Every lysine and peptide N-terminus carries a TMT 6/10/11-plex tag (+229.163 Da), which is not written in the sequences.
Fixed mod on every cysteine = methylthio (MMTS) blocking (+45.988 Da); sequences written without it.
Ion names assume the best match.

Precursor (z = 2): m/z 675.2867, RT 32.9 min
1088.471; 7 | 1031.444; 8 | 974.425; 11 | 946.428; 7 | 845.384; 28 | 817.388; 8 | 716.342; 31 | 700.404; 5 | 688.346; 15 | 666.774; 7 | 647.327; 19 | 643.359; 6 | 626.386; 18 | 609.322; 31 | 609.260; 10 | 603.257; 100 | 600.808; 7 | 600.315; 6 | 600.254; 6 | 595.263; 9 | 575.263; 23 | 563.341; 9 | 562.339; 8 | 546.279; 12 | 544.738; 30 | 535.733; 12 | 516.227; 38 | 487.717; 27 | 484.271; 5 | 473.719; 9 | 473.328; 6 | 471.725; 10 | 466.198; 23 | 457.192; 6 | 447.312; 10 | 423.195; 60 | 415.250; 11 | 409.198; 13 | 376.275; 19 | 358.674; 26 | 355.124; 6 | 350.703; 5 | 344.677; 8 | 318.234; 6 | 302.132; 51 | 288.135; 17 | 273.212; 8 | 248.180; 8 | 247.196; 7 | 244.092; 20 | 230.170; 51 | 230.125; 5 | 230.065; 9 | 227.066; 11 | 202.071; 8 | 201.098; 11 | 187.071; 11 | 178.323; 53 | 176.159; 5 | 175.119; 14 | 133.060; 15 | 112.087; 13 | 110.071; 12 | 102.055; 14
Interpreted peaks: y1 133.060 | b2 466.198 | b3 603.257 | b4 716.342 | b5 845.384 | b5++ 423.195 | b6 974.425 | b6++ 487.717 | b7 1031.444 | b7++ 516.227 | b8 1088.471 | b8++ 544.738 | b9++ 609.260 | y2-H2O 244.092 | b8-H2O++ 535.733 | b9-H2O++ 600.254 | a3 575.263 | a4 688.346 | a5 817.388 | a6 946.428 | p-NH3++ 666.774 | int. EG 187.071 | imm. E 102.055 | imm. H 110.071 | cleaved tag 230.170
Sequence: SCHLEEGGEN
ID confidence: very high, 99%
Formula: C50[13C]4H85N14[15N]O21S2; Bonds covered: 8 of 9; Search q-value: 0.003; Measured neutral mass: 1348.559 Da; Specificity: one end was not made by the enzyme; Order not shown by the fragments: S1-C2

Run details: The sample was taken from Mus musculus. Experimental condition: strain: C57BL/6J; material: quadriceps muscle; extract: TiO2 phosphopeptide enrichment (acetyl-lysine flow-through); sex: female; mixed groups: young, aged, aged + Corylin, pooled reference. Digestion enzyme: trypsin. The measurements were made on Orbitrap Fusion Lumos.